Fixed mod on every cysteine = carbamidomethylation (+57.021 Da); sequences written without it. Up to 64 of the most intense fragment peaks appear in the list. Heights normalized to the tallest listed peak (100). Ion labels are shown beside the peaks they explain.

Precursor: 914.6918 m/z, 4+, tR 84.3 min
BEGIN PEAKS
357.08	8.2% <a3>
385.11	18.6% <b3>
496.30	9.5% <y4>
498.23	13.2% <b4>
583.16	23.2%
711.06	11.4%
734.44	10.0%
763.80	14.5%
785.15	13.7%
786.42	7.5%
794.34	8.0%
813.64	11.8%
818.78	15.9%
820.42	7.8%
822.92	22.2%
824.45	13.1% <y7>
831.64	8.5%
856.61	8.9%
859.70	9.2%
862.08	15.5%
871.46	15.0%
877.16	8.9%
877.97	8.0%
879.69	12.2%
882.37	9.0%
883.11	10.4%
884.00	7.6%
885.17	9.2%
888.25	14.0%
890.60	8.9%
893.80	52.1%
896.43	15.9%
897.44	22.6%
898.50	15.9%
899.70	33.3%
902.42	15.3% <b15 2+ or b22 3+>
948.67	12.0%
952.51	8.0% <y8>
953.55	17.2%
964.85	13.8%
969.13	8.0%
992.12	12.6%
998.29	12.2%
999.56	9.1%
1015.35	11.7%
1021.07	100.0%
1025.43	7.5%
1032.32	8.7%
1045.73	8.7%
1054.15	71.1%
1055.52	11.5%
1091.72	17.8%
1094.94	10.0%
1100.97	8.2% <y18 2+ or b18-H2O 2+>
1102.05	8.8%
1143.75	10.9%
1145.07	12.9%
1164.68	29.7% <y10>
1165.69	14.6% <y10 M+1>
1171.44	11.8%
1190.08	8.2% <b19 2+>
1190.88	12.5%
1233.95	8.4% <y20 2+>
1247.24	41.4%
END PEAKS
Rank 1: CQ[Ammonia-loss]ILVSDIDYKHPLHEWTCLPDQNDVIHAR - 0.70

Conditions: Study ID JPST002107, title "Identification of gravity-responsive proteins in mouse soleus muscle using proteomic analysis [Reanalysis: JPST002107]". The sample was obtained from Mus musculus. Proteomic study of mouse soleus muscle under altered gravity (spaceflight, hypergravity and hindlimb unloading) to find gravity-responsive proteins linked to muscle and bone loss. Muscles from male C57BL/6J mice were analysed against matched controls, and soluble and insoluble protein fractions appear to have been measured separately. Experimental condition: strain: C57BL/6J; material: soleus muscle; treatment: hindlimb unloading. Proteins were proteolysed with trypsin. Spectra from LTQ Orbitrap Elite. Low-resolution MS/MS; allow 0.5 m/z on fragment masses.